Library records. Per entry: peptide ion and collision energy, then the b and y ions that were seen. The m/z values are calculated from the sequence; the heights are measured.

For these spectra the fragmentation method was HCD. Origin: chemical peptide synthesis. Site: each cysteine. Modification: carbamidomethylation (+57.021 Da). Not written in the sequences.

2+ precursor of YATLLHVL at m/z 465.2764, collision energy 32
- (132.102,11.0) y1
- (231.170,12.0) y2
- (235.108,77.0) b2
- (297.702,3.0) y5++
- (336.155,14.0) b3
- (348.226,2.0) y6++
- (368.229,100.0) y3
- (449.239,2.0) b4
- (481.313,43.0) y4
- (562.324,3.0) b5
- (594.397,19.0) y5
- (695.445,59.0) y6
- (699.382,5.0) b6
- (766.482,33.0) y7

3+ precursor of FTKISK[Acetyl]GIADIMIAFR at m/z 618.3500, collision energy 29
- (175.119,8.0) y1
- (249.123,9.0) b2
- (322.187,9.0) y2
- (377.218,3.0) b3
- (393.224,37.0) y3
- (402.734,6.0) b7++
- (459.276,4.0) b8++
- (490.302,11.0) b4
- (506.309,67.0) y4
- (552.308,13.0) b10++
- (637.349,100.0) y5
- (747.440,6.0) b6
- (750.433,30.0) y6
- (802.963,5.0) y14++
- (804.461,38.0) b7
- (865.460,68.0) y7
- (917.545,12.0) b8
- (936.497,55.0) y8
- (988.583,10.0) b9
- (1103.609,32.0) b10
- (1106.603,5.0) y10
- (1216.694,3.0) b11

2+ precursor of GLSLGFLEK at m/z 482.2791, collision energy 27
- (147.113,6.0) y1
- (171.113,40.0) b2
- (258.145,22.0) b3
- (276.155,8.0) y2
- (353.710,2.0) y6++
- (371.229,1.0) b4
- (389.239,8.0) y3
- (397.226,4.0) y7++
- (536.308,7.0) y4
- (593.329,69.0) y5
- (706.413,21.0) y6
- (793.445,100.0) y7

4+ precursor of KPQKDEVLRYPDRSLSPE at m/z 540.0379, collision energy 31
- (226.155,1.2) b2
- (245.113,29.1) y2
- (332.145,2.3) y3
- (354.214,1.2) b3
- (571.641,1.2) b14+++
- (609.336,7.0) b15+++
- (629.351,10.5) b10++
- (638.346,100.0) b16+++
- (666.849,4.7) y11++
- (677.016,16.3) y17+++
- (716.383,3.5) y12++
- (780.904,2.3) y13++
- (838.418,1.2) y14++
- (902.465,2.3) y15++

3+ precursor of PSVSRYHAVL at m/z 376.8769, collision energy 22
- (132.102,16.0) y1
- (185.092,1.0) b2
- (231.170,5.0) y2
- (414.212,34.0) b7++
- (449.730,100.0) b8++
- (472.769,2.0) y8++
- (499.264,24.0) b9++
- (516.285,12.0) y9++
- (898.453,1.0) b8